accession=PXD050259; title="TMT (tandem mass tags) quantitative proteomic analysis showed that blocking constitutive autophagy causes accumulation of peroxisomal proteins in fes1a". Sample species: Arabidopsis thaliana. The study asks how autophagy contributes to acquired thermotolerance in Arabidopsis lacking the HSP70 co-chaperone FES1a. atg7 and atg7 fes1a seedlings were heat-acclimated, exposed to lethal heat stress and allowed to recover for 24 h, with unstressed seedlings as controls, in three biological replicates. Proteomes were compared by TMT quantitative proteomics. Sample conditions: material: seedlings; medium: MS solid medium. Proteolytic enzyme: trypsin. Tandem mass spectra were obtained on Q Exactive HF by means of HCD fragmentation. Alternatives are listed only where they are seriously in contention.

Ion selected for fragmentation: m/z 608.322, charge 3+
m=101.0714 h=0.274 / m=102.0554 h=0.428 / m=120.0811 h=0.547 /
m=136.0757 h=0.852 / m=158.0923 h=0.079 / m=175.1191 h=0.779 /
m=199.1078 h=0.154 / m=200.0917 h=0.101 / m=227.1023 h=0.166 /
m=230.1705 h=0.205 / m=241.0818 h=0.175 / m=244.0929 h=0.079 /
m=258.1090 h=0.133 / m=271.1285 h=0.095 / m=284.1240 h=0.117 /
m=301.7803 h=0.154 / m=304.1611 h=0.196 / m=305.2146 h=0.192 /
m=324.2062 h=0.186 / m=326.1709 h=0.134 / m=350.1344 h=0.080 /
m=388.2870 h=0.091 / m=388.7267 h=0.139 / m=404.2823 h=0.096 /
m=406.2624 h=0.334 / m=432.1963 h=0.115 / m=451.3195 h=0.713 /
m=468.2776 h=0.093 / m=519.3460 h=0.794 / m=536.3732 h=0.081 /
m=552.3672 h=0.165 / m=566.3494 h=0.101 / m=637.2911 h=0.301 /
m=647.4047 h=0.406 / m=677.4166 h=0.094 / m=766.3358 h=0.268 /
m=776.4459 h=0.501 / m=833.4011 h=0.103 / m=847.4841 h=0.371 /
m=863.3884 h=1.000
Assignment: (+304.21)-TIQEALPEGFEER, very strong
PTMs: a TMTpro tag on the N-terminus
Formula: C74[13C]7H128N18[15N]2O27
Backbone bonds with an ion: 10 of 12
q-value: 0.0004
Measured neutral mass: 1821.944 Da
Interpreted peaks: 101.0714 -> Imm-Q | 102.0554 -> Imm-E | 120.0811 -> Imm-F | 158.0923 -> y1-NH3 | 175.1191 -> y1 | 199.1078 -> internal-PE-CO | 227.1023 -> internal-PE | 258.1090 -> internal-QE | 284.1240 -> internal-PEG | 304.1611 -> y2 | 305.2146 -> cleaved tag | 406.2624 -> b1 | 432.1963 -> y7^2 | 519.3460 -> b2 | 637.2911 -> y5 | 647.4047 -> b3 | 766.3358 -> y6 | 776.4459 -> b4 | 847.4841 -> b5 | 863.3884 -> y7